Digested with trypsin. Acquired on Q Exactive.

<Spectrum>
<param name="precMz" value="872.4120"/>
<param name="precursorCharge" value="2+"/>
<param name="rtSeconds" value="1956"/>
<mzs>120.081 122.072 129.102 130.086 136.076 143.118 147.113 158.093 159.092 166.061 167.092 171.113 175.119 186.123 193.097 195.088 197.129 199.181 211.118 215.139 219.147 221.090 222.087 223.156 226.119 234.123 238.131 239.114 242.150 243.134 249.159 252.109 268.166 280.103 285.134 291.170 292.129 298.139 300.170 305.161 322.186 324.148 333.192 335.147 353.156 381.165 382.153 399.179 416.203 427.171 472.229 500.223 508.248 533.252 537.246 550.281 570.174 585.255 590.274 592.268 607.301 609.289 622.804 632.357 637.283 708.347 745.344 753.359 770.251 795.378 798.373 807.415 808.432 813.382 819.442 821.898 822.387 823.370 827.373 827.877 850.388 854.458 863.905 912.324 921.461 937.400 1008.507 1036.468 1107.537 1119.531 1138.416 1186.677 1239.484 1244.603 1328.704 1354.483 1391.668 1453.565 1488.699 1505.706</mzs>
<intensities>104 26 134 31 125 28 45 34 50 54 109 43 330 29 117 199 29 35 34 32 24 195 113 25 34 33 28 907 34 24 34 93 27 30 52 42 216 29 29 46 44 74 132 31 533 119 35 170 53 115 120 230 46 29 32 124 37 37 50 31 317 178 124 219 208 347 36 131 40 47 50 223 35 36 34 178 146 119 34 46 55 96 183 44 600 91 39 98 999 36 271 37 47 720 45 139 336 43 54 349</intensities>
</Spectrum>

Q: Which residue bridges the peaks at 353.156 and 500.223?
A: The two peaks differ by 147.067; this matches phenylalanine (F), residue mass 147.068.

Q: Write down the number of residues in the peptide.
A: The peptide has 14 residues.

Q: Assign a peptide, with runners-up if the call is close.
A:
1) THNFHWNVTGPMFR: 99%

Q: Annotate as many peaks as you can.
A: 120.081 [F immonium]; 158.093 [y1-NH3]; 159.092 [W immonium]; 175.119 [y1]; 211.118 [a2]; 239.114 [b2]; 252.109 [internal-HN]; 285.134 [internal-FH]; 305.161 [y2-NH3]; 322.186 [y2]; 324.148 [internal-HW]; 335.147 [b3-H2O]; 353.156 [b3]; 399.179 [internal-HNF]; 472.229 [a4]; 500.223 [b4]; 533.252 [y4-NH3]; 550.281 [y4]; 585.255 [internal-NFHW]; 590.274 [y5-NH3]; 607.301 [y5]; 609.289 [a5]; 622.804 [y10++]; 637.283 [b5]; 708.347 [y6]; 753.359 [y12++]; 807.415 [y7]; 813.382 [y13-NH3++]; 821.898 [y13++]; 823.370 [b6]; 863.905 [parent-NH3++]; 921.461 [y8]; 937.400 [b7]; 1036.468 [b8]; 1107.537 [y9]; 1244.603 [y10]; 1391.668 [y11]; 1488.699 [y12-NH3]; 1505.706 [y12]

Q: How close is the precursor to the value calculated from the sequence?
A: Expected m/z 872.4123; deviation -0.3 ppm.

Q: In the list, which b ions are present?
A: b2, b3, b4, b5, b6, b7 and b8.

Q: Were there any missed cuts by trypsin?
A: There are none.